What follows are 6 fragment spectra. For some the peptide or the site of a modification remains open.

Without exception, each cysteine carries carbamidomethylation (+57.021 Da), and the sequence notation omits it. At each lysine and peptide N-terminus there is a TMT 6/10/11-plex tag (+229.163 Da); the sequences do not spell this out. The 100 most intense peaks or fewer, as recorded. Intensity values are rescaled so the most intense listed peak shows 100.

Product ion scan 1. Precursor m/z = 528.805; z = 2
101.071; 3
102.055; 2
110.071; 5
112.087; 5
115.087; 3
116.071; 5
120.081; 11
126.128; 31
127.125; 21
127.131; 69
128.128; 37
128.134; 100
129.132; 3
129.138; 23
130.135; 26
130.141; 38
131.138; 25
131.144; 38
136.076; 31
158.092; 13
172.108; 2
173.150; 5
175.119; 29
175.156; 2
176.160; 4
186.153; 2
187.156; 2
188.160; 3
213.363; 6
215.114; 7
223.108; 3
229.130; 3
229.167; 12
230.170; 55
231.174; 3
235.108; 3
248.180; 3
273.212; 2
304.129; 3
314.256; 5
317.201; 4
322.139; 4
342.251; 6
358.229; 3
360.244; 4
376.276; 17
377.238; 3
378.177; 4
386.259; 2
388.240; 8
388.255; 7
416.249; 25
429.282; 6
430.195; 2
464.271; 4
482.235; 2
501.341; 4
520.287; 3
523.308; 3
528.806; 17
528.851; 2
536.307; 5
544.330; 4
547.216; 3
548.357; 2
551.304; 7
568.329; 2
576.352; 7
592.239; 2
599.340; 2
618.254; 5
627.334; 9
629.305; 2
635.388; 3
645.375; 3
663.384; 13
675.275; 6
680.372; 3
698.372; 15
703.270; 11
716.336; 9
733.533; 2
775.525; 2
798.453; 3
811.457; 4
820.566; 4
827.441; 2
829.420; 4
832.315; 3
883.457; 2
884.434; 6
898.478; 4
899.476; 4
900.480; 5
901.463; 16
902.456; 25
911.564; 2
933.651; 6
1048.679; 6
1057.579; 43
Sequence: FSYALAR
Probability: 70%
Close rivals: something else (30%)
Observed mass: 1055.595 Da
Annotated peaks:
y1: 175.119
y6: 680.372
b1: 377.238
b2: 464.271
b3: 627.334
b4: 698.372
b5: 811.457
y1-NH3: 158.092
y2-NH3: 229.130
a3: 599.340
parent-NH3²⁺: 520.287
parent²⁺: 528.806
int SYA-H2O: 304.129
int SYA: 322.139
immonium R-NH3: 112.087
immonium F: 120.081
immonium Y: 136.076
intact tag: 230.170
reporter ion: 126.128
reporter ion: 127.125
reporter ion: 127.131
reporter ion: 128.128
reporter ion: 128.134
reporter ion: 129.132
reporter ion: 129.138
reporter ion: 130.135
reporter ion: 130.141
reporter ion: 131.138
reporter ion: 131.144
intact tag+i: 231.174

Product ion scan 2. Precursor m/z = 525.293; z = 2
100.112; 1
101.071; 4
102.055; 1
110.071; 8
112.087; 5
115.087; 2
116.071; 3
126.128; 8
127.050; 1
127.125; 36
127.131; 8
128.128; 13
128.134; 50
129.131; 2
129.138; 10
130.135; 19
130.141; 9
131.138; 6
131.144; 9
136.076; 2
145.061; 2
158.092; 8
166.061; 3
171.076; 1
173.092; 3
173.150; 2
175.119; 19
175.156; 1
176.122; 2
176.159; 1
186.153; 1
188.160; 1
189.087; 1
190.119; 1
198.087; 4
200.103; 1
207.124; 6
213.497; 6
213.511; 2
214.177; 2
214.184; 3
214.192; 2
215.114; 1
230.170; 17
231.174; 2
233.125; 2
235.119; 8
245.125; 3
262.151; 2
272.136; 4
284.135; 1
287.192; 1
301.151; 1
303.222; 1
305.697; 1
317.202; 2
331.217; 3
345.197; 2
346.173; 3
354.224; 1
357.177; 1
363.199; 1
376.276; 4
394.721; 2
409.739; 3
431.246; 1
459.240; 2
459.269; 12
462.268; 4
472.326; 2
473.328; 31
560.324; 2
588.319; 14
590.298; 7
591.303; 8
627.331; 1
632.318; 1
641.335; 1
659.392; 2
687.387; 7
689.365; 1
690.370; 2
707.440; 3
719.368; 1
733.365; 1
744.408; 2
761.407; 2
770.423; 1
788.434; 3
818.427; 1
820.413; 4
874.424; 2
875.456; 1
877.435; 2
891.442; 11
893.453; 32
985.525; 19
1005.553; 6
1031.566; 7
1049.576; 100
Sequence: TQEVTSR
Probability: 90%
Modifications: only the fixed ones
Calculated mass: 1048.5716 Da
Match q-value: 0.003
Source protein: Nitric oxide synthase 3 (NOS3, P29474)
Location: 1166-1172
Species: Homo sapiens
Observed mass: 1048.571 Da
Annotated peaks:
y1: 175.119
y2: 262.151
y3: 363.199
y4: 462.268
y6: 719.368
b1: 331.217
b3: 588.319
b4: 687.387
b5: 788.434
y1-NH3: 158.092
y2-NH3: 245.125
y3-NH3: 346.173
b5-H2O: 770.423
a1: 303.222
a3: 560.324
a4: 659.392
parent: 1049.576
int QEV: 357.177
immonium Q: 101.071
immonium E: 102.055
immonium R-NH3: 112.087
intact tag: 230.170
reporter ion: 126.128
reporter ion: 127.125
reporter ion: 127.131
reporter ion: 128.128
reporter ion: 128.134
reporter ion: 129.131
reporter ion: 129.138
reporter ion: 130.135
reporter ion: 130.141
reporter ion: 131.138
reporter ion: 131.144
y1+i: 176.122
intact tag+i: 231.174

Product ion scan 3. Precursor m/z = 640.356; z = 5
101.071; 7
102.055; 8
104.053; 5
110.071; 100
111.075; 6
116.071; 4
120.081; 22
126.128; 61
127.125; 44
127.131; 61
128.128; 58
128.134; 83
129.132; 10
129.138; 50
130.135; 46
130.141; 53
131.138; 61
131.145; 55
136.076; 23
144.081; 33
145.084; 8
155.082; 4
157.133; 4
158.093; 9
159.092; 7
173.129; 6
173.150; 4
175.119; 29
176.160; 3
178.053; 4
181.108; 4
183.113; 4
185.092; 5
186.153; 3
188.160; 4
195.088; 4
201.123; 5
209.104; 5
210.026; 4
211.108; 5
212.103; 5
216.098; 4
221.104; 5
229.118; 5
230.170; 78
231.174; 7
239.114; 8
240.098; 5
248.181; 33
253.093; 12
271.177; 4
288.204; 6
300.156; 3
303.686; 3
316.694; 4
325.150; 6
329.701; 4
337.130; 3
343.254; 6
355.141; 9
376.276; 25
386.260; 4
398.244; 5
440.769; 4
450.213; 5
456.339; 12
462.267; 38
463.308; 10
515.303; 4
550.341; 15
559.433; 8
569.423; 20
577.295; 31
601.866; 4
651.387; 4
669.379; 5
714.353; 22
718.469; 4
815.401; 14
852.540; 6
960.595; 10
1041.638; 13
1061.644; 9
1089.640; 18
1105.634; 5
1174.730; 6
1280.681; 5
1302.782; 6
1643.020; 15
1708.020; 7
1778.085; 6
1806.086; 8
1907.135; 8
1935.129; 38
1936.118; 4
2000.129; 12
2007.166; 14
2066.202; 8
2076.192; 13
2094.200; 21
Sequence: KMLEEIM[Oxidation]KYEASILTHDSSIR
Probability: 99%
Modifications: oxidation on M7
Calculated mass: 3196.7444 Da
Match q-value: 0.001
Source protein: Fibrinogen gamma chain (FGG, P02679)
Location: 114-134
Species: Homo sapiens
Observed mass: 3196.744 Da
Annotated peaks:
y1: 175.119
y2: 288.204
y4: 462.267
y5: 577.295
y6: 714.353
y7: 815.401
b2: 718.469
b4: 960.595
b5: 1089.640
b6²⁺: 601.866
y1-NH3: 158.093
y2-NH3: 271.177
b8-CH4SO: 1643.020
b9-CH4SO: 1806.086
b10-CH4SO: 1935.129
a1: 559.433
a5: 1061.644
immonium E: 102.055
immonium M: 104.053
immonium H: 110.071
immonium Y: 136.076
intact tag: 230.170
reporter ion: 126.128
reporter ion: 127.125
reporter ion: 127.131
reporter ion: 128.128
reporter ion: 128.134
reporter ion: 129.132
reporter ion: 129.138
reporter ion: 130.135
reporter ion: 130.141
reporter ion: 131.138
reporter ion: 131.145
immonium H+i: 111.075
intact tag+i: 231.174
b10-CH4SO+i: 1936.118

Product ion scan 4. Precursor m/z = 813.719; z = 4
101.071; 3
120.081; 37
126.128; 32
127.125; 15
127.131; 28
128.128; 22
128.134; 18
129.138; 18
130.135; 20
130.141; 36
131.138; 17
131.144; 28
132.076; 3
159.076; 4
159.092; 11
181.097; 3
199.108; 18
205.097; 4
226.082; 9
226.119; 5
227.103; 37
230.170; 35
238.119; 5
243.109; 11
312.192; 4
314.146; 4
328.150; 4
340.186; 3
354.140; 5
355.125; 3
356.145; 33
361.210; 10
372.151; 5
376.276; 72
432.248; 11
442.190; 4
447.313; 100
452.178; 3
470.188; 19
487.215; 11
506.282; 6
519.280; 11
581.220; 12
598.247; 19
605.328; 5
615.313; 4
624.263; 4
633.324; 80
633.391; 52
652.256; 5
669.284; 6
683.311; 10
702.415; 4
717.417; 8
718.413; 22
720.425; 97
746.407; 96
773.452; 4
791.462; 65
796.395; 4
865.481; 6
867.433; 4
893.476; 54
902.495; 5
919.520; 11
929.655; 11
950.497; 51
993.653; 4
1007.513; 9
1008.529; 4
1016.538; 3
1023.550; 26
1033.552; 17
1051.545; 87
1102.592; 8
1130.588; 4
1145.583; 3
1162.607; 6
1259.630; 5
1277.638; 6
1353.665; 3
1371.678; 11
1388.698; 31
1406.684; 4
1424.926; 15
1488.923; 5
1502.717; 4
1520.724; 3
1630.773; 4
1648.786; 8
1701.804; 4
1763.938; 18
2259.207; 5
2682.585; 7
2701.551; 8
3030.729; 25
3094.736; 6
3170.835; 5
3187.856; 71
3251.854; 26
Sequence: EFPGFLENQKDPLAVDKIM[Oxidation]K
Probability: 90%
Modifications: oxidation on M19
Calculated mass: 3250.8447 Da
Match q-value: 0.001
Source protein: Protein S100-A10 (S100A10, P60903)
Location: 38-57
Species: Homo sapiens
Observed mass: 3250.847 Da
Annotated peaks:
y1: 376.276
y4: 993.653
y9: 1488.923
b2: 506.282
b11: 1763.938
b16: 2259.207
y4-CH4SO: 929.655
y9-CH4SO: 1424.926
y18-CH4SO: 2682.585
b6-H2O: 902.495
b8-H2O: 1145.583
parent: 3251.854
immonium Q: 101.071
immonium F: 120.081
intact tag: 230.170
reporter ion: 126.128
reporter ion: 127.125
reporter ion: 127.131
reporter ion: 128.128
reporter ion: 128.134
reporter ion: 129.138
reporter ion: 130.135
reporter ion: 130.141
reporter ion: 131.138
reporter ion: 131.144

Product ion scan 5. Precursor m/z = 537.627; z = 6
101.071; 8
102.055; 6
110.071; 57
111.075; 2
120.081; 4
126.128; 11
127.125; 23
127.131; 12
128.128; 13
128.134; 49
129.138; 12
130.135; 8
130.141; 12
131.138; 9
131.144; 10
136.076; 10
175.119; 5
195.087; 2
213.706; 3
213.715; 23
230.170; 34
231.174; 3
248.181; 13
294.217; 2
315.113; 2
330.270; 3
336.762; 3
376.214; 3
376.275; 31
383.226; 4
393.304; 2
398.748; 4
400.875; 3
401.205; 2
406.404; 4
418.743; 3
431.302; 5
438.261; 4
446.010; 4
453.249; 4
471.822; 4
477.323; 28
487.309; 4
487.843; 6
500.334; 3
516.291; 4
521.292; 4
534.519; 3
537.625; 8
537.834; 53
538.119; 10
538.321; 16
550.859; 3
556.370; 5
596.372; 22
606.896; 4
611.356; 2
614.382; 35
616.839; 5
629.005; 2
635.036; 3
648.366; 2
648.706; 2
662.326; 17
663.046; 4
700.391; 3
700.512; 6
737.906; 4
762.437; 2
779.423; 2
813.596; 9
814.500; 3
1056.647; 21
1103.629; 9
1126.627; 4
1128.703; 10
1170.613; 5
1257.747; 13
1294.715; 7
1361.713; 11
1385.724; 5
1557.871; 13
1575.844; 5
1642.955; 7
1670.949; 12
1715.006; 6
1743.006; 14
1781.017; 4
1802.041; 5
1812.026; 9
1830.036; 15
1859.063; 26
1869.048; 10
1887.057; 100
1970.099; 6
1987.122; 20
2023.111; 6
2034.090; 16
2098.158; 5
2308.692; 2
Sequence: KLLEGEESRLESGM[Oxidation]QNMSIHTK
Probability: 80%
Close rivals: KLLEGEESRLESGMQNM[Oxidation]SIHTK (20%)
These differ only in where the modification sits.
Source protein: Keratin, type II cytoskeletal 8 (KRT8, P05787)
Location: 393-414
Species: Homo sapiens
Observed mass: 3219.718 Da
Annotated peaks for the first candidate:
y1: 376.275
y2: 477.323
y3: 614.382
y5: 814.500
b1²⁺: 294.217
b2: 700.512
b3: 813.596
b4²⁺: 471.822
b5²⁺: 500.334
b6: 1128.703
b7: 1257.747
b11: 1743.006
b12: 1830.036
b13: 1887.057
b14: 2034.090
y3-H2O: 596.372
y5-H2O²⁺: 398.748
y7-H2O²⁺: 521.292
y8-NH3: 1170.613
b12-H2O: 1812.026
b13-H2O: 1869.048
b14-CH4SO: 1970.099
b15-CH4SO: 2098.158
a11: 1715.006
a12: 1802.041
a13: 1859.063
parent⁶⁺: 537.625
immonium Q: 101.071
immonium E: 102.055
immonium H: 110.071
intact tag: 230.170
reporter ion: 126.128
reporter ion: 127.125
reporter ion: 127.131
reporter ion: 128.128
reporter ion: 128.134
reporter ion: 129.138
reporter ion: 130.135
reporter ion: 130.141
reporter ion: 131.138
reporter ion: 131.144
immonium H+i: 111.075
intact tag+i: 231.174

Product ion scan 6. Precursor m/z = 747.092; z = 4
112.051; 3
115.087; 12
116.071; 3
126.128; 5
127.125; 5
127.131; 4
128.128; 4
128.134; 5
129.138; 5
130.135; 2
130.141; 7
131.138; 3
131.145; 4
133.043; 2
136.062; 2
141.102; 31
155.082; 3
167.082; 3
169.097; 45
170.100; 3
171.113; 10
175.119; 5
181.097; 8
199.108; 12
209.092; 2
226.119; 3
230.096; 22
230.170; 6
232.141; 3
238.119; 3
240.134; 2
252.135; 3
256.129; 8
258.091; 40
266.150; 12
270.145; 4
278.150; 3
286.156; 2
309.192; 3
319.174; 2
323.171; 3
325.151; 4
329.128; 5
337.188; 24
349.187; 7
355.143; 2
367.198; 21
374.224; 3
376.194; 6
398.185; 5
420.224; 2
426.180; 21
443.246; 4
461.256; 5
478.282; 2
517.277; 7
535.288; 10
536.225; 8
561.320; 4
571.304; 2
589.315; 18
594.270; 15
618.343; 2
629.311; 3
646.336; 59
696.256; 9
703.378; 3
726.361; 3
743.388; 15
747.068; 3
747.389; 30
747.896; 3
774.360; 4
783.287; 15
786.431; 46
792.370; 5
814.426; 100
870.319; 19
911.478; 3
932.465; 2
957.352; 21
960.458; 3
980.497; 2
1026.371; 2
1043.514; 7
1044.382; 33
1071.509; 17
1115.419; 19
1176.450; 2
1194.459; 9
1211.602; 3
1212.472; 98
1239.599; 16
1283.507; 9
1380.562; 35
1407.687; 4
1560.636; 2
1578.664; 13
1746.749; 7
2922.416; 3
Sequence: GSSQGPAPCPAPAPTPAPASSSSCCGSGR
Probability: 99%
Modifications: only the fixed ones
Calculated mass: 2984.3378 Da
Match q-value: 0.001
Source protein: Cysteine-rich C-terminal protein 1 (CRCT1, Q9UGL9)
Location: 16-44
Species: Homo sapiens
Observed mass: 2984.339 Da
Annotated peaks:
y1: 175.119
y2: 232.141
y3: 319.174
y4: 376.194
y5: 536.225
y6: 696.256
y7: 783.287
y8: 870.319
y9: 957.352
y10: 1044.382
y11: 1115.419
y12: 1212.472
y13: 1283.507
y14: 1380.562
y16: 1578.664
y18: 1746.749
b2: 374.224
b3: 461.256
b4: 589.315
b5: 646.336
b6: 743.388
b7: 814.426
b8: 911.478
b9: 1071.509
b11: 1239.599
b13: 1407.687
y10-H2O: 1026.371
y12-H2O: 1194.459
b3-H2O: 443.246
b4-H2O: 571.304
b5-NH3: 629.311
b6-NH3: 726.361
a4: 561.320
a5: 618.343
a7: 786.431
a9: 1043.514
a11: 1211.602
int PA-CO: 141.102
int GP: 155.082
int PA: 169.097
int PT-CO: 171.113
int PT-H2O: 181.097
int PT: 199.108
int GPA: 226.119
int PC-CO: 230.096
int PAS-H2O: 238.119
int APA: 240.134
int APT-H2O: 252.135
int PAS: 256.129
int PC: 258.091
int PAP: 266.150
int APT: 270.145
int GPAP: 323.171
int APC: 329.128
int PAPA: 337.188
int PCP: 355.143
int PAPT: 367.198
int PAPC: 426.180
int PAPAPT: 535.288
int PAPCPA: 594.270
immonium C(cam): 133.043
intact tag: 230.170
reporter ion: 126.128
reporter ion: 127.125
reporter ion: 127.131
reporter ion: 128.128
reporter ion: 128.134
reporter ion: 129.138
reporter ion: 130.135
reporter ion: 130.141
reporter ion: 131.138
reporter ion: 131.145
int PA+i: 170.100

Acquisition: The biological source of the sample is Homo sapiens. Cleaved with trypsin. Mass spectrometer used: Q Exactive HF-X. Charge deconvolution was applied to those fragments whose charge was readable.